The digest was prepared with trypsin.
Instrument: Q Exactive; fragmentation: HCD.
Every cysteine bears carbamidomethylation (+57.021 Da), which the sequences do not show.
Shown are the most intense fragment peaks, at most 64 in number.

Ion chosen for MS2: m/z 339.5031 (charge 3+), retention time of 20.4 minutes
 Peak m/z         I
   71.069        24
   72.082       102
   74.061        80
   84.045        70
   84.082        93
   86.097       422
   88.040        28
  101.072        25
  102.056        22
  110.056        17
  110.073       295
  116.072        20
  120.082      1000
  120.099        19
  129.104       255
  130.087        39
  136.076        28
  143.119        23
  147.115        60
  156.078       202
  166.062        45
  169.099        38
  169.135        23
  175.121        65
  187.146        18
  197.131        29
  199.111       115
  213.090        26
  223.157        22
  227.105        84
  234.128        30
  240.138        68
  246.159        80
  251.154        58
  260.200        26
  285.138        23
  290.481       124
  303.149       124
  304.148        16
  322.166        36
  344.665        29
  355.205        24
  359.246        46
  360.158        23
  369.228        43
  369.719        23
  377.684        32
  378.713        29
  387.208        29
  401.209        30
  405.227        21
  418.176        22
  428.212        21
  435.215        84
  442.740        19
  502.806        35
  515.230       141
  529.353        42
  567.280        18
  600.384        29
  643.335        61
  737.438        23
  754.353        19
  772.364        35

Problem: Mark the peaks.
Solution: 84.05 is imm E-H2O; 84.08 is imm K-NH3; 88.04 is imm D; 102.06 is imm E; 110.07 is imm H; 120.08 is imm F; 156.08 is y1; 199.11 is int PE-CO; 213.09 is int PD; 227.11 is int PE; 285.14 is y2-H2O; 290.48 is y7³⁺; 303.15 is y2; 322.17 is y5²⁺; 360.16 is int PDF; 377.68 is y6-H2O²⁺; 418.18 is y3; 435.22 is y7²⁺; 515.23 is y4; 567.28 is int PEKPD; 754.35 is y6-H2O; 772.36 is y6

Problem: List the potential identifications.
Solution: FPEKPDFH
How sure: very high, 99%